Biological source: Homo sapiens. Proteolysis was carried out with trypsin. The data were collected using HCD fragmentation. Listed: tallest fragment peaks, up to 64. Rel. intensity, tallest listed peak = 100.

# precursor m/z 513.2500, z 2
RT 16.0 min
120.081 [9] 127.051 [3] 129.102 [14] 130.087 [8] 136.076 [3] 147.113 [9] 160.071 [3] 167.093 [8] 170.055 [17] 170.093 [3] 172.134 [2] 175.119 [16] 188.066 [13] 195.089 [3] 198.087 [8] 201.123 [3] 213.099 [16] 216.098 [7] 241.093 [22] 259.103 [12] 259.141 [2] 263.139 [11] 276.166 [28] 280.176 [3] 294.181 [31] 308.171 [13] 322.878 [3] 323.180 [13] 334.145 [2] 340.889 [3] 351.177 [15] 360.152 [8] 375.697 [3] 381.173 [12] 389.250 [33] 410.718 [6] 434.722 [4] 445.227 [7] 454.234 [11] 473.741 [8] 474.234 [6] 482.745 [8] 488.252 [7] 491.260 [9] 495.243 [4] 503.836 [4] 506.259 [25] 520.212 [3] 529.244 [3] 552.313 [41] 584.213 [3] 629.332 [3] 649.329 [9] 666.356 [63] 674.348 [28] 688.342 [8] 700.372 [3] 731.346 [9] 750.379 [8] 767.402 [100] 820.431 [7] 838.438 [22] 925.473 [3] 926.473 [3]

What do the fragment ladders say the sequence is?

The precursor sits at m/z 513.2500 with charge 2+, so the neutral mass is 1024.485 Da.

Reading the y ions from the C-terminus, with water plus a proton (19.018) as the start:
y1 175.119: +156.101 = R
y2 276.166: +101.047 = T
y3 389.250: +113.084 = L/I
y4 552.313: +163.063 = Y
y5 666.356: +114.043 = N
y6 767.402: +101.046 = T
y7 838.438: +71.036 = A
y8 925.473: +87.035 = S
Last y ion to MH+: 100.02 = G with the terminal +43.01

The b ladder begins at 1.007 (a proton) and is read from the N-terminus:
b ion 188.066: +187.059 = a stretch that the mass alone does not identify
b ion 259.103: +71.037 = A
b ion 360.152: +101.049 = T

The peptide in the match is (+43.01)-GSATNYITR, at 1024.494 Da by calculation. The mass differences alone cannot distinguish L from I.

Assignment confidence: 90%
Assigned peaks:
136.076: imm Y
160.071: a2
170.055: b2-H2O
175.119: y1
188.066: b2
198.087: internal TN-H2O
216.098: internal TN
241.093: b3-H2O
259.103: b3
259.141: y2-NH3
276.166: y2
360.152: b4
389.250: y3
410.718: y7-H2O++
454.234: y8-H2O++
552.313: y4
649.329: y5-NH3
666.356: y5
750.379: y6-NH3
767.402: y6
820.431: y7-H2O
838.438: y7
925.473: y8
926.473: y8 M+1